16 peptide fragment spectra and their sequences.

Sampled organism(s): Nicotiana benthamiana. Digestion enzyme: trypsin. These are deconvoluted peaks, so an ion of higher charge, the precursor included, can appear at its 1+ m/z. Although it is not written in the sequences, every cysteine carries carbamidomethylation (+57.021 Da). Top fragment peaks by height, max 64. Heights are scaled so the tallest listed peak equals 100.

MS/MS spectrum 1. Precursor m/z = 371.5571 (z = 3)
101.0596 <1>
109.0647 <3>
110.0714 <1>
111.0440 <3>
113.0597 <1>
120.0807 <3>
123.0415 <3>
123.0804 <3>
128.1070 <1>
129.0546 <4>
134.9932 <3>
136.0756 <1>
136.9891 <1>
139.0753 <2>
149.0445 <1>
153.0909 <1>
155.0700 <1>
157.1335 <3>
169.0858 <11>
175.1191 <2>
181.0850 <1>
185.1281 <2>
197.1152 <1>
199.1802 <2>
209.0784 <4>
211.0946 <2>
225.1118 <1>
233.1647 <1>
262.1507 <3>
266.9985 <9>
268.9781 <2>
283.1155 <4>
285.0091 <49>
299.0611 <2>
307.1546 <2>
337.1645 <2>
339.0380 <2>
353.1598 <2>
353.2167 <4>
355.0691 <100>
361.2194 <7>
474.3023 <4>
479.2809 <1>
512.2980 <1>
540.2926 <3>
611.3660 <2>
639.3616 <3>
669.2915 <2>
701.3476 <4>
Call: LAHFAVIVSR (confidence 0.90)
Calculated mass: 1111.6502 Da | Order not shown by the fragments: L1-A2, H3-A5
Assigned peaks:
mz,ion
110.0714,imm. H
120.0807,imm. F
157.1335,a2
175.1191,y1
185.1281,b2
262.1507,y2
361.2194,y3
474.3023,y4
512.2980,a5
540.2926,b5
611.3660,a6
639.3616,b6

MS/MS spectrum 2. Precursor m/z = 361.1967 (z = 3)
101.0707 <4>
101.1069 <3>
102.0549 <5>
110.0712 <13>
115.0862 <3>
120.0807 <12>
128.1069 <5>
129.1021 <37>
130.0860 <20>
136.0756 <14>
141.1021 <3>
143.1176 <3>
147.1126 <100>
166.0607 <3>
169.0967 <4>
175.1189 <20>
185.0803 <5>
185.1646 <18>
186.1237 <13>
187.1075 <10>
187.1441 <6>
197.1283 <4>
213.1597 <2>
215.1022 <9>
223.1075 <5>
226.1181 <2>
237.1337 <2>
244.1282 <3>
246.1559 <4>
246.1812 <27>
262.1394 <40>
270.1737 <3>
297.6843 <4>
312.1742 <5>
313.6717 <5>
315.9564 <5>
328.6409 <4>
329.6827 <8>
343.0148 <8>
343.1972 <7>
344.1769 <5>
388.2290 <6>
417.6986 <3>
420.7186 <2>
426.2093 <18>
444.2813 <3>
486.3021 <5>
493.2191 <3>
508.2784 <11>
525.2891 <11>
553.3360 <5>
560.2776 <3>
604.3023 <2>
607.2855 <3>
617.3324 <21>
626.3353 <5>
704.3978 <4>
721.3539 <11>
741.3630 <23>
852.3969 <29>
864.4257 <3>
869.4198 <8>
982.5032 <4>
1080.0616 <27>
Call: VIQDTHNVR (confidence 0.99)
Calculated mass: 1080.5676 Da | Order not shown by the fragments: N7-V8
Assigned peaks:
mz,ion
101.0707,imm. Q
110.0712,imm. H
175.1189,y1
185.1646,a2
213.1597,b2
313.6717,y5++
388.2290,y3
426.2093,y7-H2O++
525.2891,y4
626.3353,y5
741.3630,y6
852.3969,y7-NH3
869.4198,y7
982.5032,y8

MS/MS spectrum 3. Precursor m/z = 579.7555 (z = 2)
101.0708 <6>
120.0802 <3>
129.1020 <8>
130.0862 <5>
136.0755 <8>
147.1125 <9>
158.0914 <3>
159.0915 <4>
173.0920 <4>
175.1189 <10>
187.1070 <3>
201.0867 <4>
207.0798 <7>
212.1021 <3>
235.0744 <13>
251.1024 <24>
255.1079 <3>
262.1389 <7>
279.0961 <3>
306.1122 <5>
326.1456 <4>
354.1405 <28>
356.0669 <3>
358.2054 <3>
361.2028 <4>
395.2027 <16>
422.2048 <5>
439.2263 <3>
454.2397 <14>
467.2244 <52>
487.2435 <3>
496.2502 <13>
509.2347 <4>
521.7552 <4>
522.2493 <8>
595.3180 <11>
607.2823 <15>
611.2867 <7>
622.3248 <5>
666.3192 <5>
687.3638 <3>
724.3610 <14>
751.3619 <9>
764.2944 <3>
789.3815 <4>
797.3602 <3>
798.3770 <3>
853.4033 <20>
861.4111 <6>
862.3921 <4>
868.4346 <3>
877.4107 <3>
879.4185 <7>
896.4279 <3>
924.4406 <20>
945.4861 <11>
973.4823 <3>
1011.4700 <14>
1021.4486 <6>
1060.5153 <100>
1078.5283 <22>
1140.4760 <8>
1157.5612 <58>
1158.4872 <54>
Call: M[Oxidation]SAEEVSAYR (confidence 0.90)
Calculated mass: 1157.5023 Da | Order not shown by the fragments: S7-Y9
Assigned peaks:
mz,ion
136.0755,imm. Y
158.0914,y1-NH3
175.1189,y1
207.0798,a2
235.0744,b2
306.1122,b3
496.2502,y4
595.3180,y5
724.3610,y6
853.4033,y7
924.4406,y8
1011.4700,y9

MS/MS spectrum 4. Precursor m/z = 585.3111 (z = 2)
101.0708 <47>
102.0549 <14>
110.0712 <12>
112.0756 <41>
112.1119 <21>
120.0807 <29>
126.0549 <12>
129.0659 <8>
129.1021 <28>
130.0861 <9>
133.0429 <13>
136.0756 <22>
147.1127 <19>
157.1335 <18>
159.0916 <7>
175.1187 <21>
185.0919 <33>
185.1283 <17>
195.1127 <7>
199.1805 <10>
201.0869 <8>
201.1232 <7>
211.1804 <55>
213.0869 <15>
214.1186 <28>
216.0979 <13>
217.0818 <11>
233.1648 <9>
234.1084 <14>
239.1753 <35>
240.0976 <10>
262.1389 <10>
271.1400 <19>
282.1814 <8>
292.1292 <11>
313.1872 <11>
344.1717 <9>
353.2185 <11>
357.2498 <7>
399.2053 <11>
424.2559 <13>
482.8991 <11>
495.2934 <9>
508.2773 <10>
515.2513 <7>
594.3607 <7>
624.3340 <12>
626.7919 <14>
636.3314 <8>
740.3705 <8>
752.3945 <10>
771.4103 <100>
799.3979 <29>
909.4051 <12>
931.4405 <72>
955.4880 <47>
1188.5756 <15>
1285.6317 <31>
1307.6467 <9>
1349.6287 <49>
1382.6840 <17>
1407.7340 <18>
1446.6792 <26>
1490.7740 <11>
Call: ALQPLAAAAEQS (confidence 0.90)
Calculated mass: 1168.6088 Da | Order not shown by the fragments: A1-L2, P4-A6, A7-E10, Q11-S12
Assigned peaks:
mz,ion
101.0708,imm. Q
102.0549,imm. E
157.1335,a2
185.1283,b2
216.0979,y2-H2O
217.0818,y2-NH3
234.1084,y2
313.1872,b3
594.3607,b6

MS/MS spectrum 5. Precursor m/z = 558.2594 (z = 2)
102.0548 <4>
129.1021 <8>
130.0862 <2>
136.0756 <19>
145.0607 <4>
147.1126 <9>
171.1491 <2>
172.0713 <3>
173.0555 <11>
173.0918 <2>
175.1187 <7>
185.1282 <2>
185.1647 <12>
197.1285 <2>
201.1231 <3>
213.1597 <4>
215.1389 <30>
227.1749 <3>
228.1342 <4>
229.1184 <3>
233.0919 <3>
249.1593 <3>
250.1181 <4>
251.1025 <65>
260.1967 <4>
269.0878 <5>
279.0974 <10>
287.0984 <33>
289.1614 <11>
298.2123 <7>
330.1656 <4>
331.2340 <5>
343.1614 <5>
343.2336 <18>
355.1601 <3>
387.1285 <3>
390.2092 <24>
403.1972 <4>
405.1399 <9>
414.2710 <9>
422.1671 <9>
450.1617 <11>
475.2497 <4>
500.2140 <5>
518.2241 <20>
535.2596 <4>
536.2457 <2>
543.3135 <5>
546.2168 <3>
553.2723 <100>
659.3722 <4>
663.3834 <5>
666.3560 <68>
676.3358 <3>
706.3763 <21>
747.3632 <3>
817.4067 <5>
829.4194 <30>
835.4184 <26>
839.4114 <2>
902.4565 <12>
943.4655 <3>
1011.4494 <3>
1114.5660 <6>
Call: DGNYLYTGGR (confidence 0.99)
Calculated mass: 1114.5043 Da | Order not shown by the fragments: D1-G2
Assigned peaks:
mz,ion
136.0756,imm. Y
145.0607,a2
172.0713,GN internal
173.0555,b2
175.1187,y1
269.0878,b3-H2O
287.0984,b3
289.1614,y3
390.2092,y4
422.1671,a4
450.1617,b4
535.2596,y5-H2O
536.2457,y5-NH3
546.2168,b5-NH3
553.2723,y5
666.3560,y6
829.4194,y7
943.4655,y8

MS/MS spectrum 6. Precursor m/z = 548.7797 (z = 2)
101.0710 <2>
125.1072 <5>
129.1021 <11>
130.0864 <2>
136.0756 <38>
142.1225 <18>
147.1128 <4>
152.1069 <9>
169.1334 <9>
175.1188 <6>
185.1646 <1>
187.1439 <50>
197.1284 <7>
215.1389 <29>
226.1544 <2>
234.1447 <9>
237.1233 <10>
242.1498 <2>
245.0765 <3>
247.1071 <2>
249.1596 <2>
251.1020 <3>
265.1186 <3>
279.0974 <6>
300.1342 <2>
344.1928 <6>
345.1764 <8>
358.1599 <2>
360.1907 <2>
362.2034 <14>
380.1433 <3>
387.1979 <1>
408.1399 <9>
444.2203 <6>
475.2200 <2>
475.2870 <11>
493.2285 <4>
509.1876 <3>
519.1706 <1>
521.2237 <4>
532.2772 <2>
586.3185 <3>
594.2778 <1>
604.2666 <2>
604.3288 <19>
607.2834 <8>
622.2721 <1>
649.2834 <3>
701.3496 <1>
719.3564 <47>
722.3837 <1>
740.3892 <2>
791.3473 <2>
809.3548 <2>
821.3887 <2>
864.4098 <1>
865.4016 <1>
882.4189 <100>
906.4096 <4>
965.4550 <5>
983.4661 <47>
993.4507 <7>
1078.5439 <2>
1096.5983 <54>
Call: LTYDEIQSK (confidence 0.99)
Calculated mass: 1095.5448 Da | Order not shown by the fragments: none
Assigned peaks:
mz,ion
101.0710,imm. Q
129.1021,y1-H2O
130.0864,y1-NH3
136.0756,imm. Y
147.1128,y1
187.1439,a2
197.1284,b2-H2O
215.1389,b2
234.1447,y2
237.1233,TY-CO internal
242.1498,IQ internal
245.0765,DE internal
247.1071,TY-H2O internal
251.1020,YD-CO internal
265.1186,TY internal
279.0974,YD internal
344.1928,y3-H2O
345.1764,y3-NH3
358.1599,DEI internal
360.1907,b3-H2O
362.2034,y3
380.1433,TYD internal
408.1399,YDE internal
475.2200,b4-H2O
475.2870,y4
493.2285,b4
509.1876,TYDE internal
521.2237,YDEI internal
586.3185,y5-H2O
594.2778,a5
604.2666,b5-H2O
604.3288,y5
622.2721,b5
701.3496,y6-H2O
719.3564,y6
864.4098,y7-H2O
882.4189,y7
965.4550,y8-H2O
983.4661,y8

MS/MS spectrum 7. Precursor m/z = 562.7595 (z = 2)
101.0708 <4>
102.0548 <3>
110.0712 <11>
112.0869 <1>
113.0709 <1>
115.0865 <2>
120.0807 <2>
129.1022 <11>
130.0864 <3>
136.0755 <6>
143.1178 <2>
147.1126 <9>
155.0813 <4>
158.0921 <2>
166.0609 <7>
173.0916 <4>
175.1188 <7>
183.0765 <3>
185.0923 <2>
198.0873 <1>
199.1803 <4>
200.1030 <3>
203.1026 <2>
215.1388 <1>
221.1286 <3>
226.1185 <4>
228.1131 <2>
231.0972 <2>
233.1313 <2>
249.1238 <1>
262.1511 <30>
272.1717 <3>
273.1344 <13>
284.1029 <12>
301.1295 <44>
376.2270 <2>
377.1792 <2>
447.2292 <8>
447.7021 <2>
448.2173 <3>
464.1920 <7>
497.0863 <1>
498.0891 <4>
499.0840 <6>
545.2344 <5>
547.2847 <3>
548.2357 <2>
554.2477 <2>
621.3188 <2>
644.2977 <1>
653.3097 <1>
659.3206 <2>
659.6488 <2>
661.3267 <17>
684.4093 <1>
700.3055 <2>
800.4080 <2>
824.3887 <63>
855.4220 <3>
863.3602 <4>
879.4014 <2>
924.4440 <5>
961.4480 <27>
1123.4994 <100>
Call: YHYNVADSR (confidence 0.99)
Calculated mass: 1123.5047 Da | Order not shown by the fragments: none
Assigned peaks:
mz,ion
110.0712,imm. H
112.0869,imm. R-NH3
136.0755,imm. Y
158.0921,y1-NH3
175.1188,y1
262.1511,y2
273.1344,a2
301.1295,b2
377.1792,y3
448.2173,y4
464.1920,b3
547.2847,y5
554.2477,parent-NH3++
644.2977,y6-NH3
661.3267,y6
824.3887,y7
863.3602,b7
961.4480,y8

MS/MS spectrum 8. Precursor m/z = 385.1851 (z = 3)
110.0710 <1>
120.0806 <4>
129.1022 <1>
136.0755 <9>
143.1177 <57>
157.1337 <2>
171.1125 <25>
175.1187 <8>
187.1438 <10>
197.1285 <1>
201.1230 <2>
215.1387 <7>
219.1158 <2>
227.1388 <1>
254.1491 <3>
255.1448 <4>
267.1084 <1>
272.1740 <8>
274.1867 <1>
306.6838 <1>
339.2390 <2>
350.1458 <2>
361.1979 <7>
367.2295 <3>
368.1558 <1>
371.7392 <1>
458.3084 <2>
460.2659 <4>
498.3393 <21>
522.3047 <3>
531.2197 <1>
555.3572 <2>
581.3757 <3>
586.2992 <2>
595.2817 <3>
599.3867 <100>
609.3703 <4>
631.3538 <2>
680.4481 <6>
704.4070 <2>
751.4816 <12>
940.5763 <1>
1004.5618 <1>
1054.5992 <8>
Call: EHTYYVWR (confidence 0.90)
Calculated mass: 1152.5352 Da | Order not shown by the fragments: E1-H2
Assigned peaks:
mz,ion
110.0710,imm. H
136.0755,imm. Y
175.1187,y1
267.1084,b2
350.1458,b3-H2O
361.1979,y2
368.1558,b3
460.2659,y3
531.2197,b4

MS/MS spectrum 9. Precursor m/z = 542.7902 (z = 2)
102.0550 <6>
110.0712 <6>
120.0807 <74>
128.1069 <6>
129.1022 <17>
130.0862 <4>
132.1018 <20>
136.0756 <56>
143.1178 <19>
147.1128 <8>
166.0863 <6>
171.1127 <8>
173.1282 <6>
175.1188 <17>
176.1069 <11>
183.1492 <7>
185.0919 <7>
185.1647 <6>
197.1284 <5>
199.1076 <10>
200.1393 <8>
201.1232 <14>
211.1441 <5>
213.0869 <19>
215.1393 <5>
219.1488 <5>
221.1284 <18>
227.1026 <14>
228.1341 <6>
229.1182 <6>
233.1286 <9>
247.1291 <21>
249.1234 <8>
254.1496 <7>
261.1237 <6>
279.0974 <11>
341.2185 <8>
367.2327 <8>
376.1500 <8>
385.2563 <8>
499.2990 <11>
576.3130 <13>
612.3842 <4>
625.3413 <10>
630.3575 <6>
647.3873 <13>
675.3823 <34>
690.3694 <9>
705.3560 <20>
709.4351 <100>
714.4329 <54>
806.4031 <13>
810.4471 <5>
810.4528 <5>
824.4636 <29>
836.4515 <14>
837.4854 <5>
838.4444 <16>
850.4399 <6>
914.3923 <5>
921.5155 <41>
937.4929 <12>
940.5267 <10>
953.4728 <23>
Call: YPDPINPIR (confidence 0.90)
Calculated mass: 1083.5713 Da | Order not shown by the fragments: P7-I8
Assigned peaks:
mz,ion
136.0756,imm. Y
175.1188,y1
233.1286,a2
261.1237,b2
376.1500,b3
385.2563,y3
499.2990,y4
612.3842,y5
709.4351,y6
824.4636,y7
921.5155,y8

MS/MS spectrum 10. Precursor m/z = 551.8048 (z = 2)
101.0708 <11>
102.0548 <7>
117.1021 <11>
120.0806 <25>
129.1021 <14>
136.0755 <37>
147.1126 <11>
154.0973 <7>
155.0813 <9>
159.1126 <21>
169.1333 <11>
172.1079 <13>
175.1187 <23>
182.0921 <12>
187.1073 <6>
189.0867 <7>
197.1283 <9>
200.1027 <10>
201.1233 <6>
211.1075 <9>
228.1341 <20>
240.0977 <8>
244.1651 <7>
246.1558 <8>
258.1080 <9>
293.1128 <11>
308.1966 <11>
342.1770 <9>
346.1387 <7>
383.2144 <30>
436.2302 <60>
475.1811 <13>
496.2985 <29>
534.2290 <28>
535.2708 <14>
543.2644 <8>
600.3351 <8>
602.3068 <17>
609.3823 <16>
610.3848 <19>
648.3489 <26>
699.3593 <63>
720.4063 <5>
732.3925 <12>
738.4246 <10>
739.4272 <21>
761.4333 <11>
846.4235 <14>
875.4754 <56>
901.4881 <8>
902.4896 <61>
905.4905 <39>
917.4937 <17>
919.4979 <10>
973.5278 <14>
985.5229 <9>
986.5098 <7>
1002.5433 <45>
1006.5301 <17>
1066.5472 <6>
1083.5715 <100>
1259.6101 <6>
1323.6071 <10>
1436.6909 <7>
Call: VQNLLTVCR (confidence 0.99)
Calculated mass: 1101.5965 Da | Order not shown by the fragments: V1-Q2, T6-C8
Assigned peaks:
mz,ion
101.0708,imm. Q
175.1187,y1
211.1075,b2-NH3
228.1341,b2
342.1770,b3
535.2708,y4
648.3489,y5
761.4333,y6
875.4754,y7
985.5229,y8-H2O
986.5098,y8-NH3

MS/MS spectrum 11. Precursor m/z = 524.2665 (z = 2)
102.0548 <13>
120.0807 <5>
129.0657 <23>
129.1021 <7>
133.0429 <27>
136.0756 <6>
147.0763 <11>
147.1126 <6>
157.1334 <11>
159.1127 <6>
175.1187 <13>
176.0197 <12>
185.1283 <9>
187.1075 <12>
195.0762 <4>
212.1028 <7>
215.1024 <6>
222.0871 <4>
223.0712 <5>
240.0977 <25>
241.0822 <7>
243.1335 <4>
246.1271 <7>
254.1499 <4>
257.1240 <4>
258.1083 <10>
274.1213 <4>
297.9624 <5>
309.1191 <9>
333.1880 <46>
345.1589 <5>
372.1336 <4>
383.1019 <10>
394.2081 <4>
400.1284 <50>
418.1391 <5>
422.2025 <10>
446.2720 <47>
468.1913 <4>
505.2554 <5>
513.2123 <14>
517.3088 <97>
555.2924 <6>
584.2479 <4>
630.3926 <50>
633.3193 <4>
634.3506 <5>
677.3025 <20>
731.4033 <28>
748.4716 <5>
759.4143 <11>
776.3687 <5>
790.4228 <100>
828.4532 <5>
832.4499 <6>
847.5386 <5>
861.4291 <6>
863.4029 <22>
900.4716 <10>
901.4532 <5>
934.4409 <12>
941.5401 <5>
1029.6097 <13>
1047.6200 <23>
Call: EQCLALGTR (confidence 0.99)
Calculated mass: 1046.5179 Da | Order not shown by the fragments: E1-Q2, G7-T8
Assigned peaks:
mz,ion
102.0548,a1
133.0429,imm. C(cam)
157.1334,LA-CO internal
175.1187,y1
185.1283,LA internal
240.0977,b2-H2O
241.0822,b2-NH3
246.1271,CL-CO internal
258.1083,b2
274.1213,CL internal
333.1880,y3
345.1589,CLA internal
400.1284,b3-H2O
418.1391,b3
446.2720,y4
513.2123,b4-H2O
517.3088,y5
584.2479,b5-H2O
630.3926,y6
790.4228,y7
900.4716,y8-H2O
901.4532,y8-NH3

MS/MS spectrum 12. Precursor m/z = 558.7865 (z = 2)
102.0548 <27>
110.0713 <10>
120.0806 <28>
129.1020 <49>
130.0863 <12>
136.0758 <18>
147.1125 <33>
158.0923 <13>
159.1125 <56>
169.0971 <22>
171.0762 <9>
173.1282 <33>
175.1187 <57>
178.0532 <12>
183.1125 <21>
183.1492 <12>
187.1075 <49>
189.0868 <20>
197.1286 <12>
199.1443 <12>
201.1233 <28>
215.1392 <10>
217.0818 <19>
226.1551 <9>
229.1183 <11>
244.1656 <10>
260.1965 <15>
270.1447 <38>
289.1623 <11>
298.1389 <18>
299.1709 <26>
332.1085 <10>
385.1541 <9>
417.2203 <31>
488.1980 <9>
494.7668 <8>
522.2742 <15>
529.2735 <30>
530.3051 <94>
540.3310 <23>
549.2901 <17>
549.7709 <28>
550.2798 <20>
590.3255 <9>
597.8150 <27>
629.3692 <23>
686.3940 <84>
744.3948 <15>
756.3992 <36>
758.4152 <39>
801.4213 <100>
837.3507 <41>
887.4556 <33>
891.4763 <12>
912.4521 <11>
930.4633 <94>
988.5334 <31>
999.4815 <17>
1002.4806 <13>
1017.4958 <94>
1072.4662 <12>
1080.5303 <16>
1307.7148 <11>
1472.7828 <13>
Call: VSEDGVLQNR (confidence 0.99)
Calculated mass: 1115.5571 Da | Order not shown by the fragments: none
Assigned peaks:
mz,ion
102.0548,imm. E
158.0923,y1-NH3
159.1125,a2
169.0971,b2-H2O
175.1187,y1
187.1075,b2
189.0868,SE-CO internal
217.0818,SE internal
289.1623,y2
298.1389,b3-H2O
332.1085,SED internal
417.2203,y3
488.1980,b5
530.3051,y4
629.3692,y5
686.3940,y6
801.4213,y7
912.4521,y8-H2O
930.4633,y8
999.4815,y9-H2O
1017.4958,y9

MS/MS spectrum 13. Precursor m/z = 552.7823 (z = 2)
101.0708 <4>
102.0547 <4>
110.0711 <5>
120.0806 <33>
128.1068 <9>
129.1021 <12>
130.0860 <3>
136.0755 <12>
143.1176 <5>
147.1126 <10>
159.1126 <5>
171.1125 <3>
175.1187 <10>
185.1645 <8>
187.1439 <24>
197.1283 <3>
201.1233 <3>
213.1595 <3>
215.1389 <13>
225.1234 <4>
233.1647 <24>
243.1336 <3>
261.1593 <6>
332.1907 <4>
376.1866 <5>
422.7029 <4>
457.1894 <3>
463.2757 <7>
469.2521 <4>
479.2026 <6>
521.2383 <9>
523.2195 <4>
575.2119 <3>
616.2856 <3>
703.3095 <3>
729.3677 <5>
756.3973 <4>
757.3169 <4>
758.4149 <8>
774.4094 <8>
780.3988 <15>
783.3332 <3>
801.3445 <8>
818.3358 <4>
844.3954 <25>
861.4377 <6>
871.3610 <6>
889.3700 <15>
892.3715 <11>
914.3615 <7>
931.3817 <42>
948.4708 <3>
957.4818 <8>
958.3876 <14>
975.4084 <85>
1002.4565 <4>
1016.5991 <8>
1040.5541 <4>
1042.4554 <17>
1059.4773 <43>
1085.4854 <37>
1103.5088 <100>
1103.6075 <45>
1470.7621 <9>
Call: FLDLM[Oxidation]HGQK (confidence 0.90)
Calculated mass: 1103.5434 Da | Order not shown by the fragments: G7-Q8
Assigned peaks:
mz,ion
101.0708,imm. Q
110.0711,imm. H
120.0806,imm. F
129.1021,y1-H2O
130.0860,y1-NH3
147.1126,y1
233.1647,a2
261.1593,b2
332.1907,y3
376.1866,b3
422.7029,y7++
469.2521,y4
616.2856,y5
729.3677,y6
780.3988,y7-CH4SO
844.3954,y7
957.4818,y8

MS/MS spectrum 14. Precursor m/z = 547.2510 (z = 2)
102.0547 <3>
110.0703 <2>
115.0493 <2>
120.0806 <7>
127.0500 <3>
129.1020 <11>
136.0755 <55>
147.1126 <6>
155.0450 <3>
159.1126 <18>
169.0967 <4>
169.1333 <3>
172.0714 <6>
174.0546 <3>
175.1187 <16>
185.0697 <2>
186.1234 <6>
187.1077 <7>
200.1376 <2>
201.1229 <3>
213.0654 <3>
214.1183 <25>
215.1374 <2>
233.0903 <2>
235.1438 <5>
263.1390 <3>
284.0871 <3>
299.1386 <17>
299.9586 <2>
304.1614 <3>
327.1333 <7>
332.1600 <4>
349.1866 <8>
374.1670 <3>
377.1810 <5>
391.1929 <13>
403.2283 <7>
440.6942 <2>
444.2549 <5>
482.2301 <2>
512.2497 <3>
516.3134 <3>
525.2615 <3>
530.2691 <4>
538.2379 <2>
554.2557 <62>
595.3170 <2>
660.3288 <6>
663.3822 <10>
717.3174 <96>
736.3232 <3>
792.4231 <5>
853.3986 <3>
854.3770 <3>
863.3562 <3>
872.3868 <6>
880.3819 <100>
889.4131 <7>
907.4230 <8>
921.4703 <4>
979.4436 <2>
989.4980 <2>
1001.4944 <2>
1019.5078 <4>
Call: GGVYYYSER (confidence 0.99)
Calculated mass: 1092.4876 Da | Order not shown by the fragments: none
Assigned peaks:
mz,ion
102.0547,imm. E
115.0493,b2
136.0755,imm. Y
175.1187,y1
186.1234,a3
214.1183,b3
235.1438,VY-CO internal
263.1390,VY internal
299.1386,YY-CO internal
304.1614,y2
327.1333,YY internal
349.1866,a4
374.1670,y3-NH3
377.1810,b4
391.1929,y3
440.6942,y6++
554.2557,y4
717.3174,y5
863.3562,y6-NH3
880.3819,y6
979.4436,y7

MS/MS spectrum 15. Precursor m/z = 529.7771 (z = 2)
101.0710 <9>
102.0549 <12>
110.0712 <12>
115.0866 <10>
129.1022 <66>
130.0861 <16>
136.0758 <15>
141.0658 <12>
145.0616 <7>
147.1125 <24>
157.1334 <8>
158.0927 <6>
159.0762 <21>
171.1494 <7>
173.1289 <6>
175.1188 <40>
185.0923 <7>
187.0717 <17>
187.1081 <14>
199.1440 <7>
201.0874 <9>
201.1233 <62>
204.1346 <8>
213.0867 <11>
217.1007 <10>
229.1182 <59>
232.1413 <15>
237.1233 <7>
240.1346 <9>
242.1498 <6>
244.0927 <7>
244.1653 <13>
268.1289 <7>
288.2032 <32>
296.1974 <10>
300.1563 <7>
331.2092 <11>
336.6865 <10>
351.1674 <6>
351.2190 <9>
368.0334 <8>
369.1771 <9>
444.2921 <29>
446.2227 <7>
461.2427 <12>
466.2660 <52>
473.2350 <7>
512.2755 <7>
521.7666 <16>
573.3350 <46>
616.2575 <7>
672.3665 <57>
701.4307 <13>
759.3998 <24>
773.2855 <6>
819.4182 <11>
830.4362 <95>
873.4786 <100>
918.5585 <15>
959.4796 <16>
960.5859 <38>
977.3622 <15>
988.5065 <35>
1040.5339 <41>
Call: VEASPNSNLK (confidence 0.99)
Calculated mass: 1057.5404 Da | Order not shown by the fragments: P5-L9
Assigned peaks:
mz,ion
102.0549,imm. E
129.1022,y1-H2O
130.0861,y1-NH3
147.1125,y1
201.1233,a2
229.1182,b2
300.1563,b3
336.6865,y6++
369.1771,b4-H2O
672.3665,y6
759.3998,y7
830.4362,y8
959.4796,y9

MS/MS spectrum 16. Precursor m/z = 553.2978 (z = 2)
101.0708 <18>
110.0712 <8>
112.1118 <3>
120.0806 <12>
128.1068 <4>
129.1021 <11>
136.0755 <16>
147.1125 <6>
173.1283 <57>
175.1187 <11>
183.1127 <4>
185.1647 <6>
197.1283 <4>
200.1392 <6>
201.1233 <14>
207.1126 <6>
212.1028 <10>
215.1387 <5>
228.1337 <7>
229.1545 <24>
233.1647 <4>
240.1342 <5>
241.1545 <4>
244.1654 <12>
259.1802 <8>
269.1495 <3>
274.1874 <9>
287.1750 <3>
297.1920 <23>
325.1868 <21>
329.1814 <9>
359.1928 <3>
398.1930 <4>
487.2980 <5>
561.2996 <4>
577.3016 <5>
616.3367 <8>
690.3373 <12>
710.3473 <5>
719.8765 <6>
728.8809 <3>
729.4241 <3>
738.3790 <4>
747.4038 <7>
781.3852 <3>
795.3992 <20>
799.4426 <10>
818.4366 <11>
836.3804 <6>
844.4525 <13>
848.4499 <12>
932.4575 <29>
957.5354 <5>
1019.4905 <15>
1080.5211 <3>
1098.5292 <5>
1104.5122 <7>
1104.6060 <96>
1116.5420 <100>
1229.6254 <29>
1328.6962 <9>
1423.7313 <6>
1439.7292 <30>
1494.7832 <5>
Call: GSITGIAFDPK (confidence 0.90)
Calculated mass: 1104.5815 Da | Order not shown by the fragments: G1-I3, G5-I6, A7-F8
Assigned peaks:
mz,ion
120.0806,imm. F
129.1021,y1-H2O
147.1125,y1
240.1342,b3-H2O
244.1654,y2
359.1928,b4
577.3016,y5
747.4038,b8
848.4499,y8